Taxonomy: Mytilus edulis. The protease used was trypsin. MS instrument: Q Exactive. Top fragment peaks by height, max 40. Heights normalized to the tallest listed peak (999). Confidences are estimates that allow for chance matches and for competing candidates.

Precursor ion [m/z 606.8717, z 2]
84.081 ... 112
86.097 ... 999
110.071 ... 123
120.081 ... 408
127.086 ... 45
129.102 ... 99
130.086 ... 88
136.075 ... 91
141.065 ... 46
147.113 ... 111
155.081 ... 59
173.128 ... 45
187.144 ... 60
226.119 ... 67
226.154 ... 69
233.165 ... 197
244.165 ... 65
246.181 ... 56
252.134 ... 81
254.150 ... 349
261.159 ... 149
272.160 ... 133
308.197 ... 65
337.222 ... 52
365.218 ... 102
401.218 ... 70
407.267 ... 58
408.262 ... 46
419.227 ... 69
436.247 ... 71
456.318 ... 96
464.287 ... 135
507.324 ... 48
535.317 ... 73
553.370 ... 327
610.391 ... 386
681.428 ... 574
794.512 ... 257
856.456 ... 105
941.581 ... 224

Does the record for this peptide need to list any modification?
Negative.

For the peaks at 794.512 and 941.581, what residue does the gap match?
A difference of 147.069 is observed; it matches phenylalanine (F), residue mass 147.068.

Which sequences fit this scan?
GTIFLAGPPLVK (near certain)

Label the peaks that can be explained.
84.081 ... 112 [imm K-NH3]
86.097 ... 999 [imm L/I]
110.071 ... 123 [?]
120.081 ... 408 [imm F]
127.086 ... 45 [internal-GP-CO]
129.102 ... 99 [y1-H2O]
130.086 ... 88 [y1-NH3]
136.075 ... 91 [?]
141.065 ... 46 [b2-H2O]
147.113 ... 111 [y1]
155.081 ... 59 [internal-GP]
173.128 ... 45 [?]
187.144 ... 60 [?]
226.119 ... 67 [internal-AGP]
226.154 ... 69 [?]
233.165 ... 197 [internal-IF-CO]
244.165 ... 65 [a3]
246.181 ... 56 [y2]
252.134 ... 81 [internal-GPP]
254.150 ... 349 [b3-H2O]
261.159 ... 149 [internal-IF]
272.160 ... 133 [b3]
308.197 ... 65 [internal-PPL]
337.222 ... 52 [?]
365.218 ... 102 [internal-GPPL]
401.218 ... 70 [b4-H2O]
407.267 ... 58 [internal-PPLV]
408.262 ... 46 [?]
419.227 ... 69 [b4]
436.247 ... 71 [?]
456.318 ... 96 [y4]
464.287 ... 135 [?]
507.324 ... 48 [?]
535.317 ... 73 [?]
553.370 ... 327 [y5]
610.391 ... 386 [y6]
681.428 ... 574 [y7]
794.512 ... 257 [y8]
856.456 ... 105 [?]
941.581 ... 224 [y9]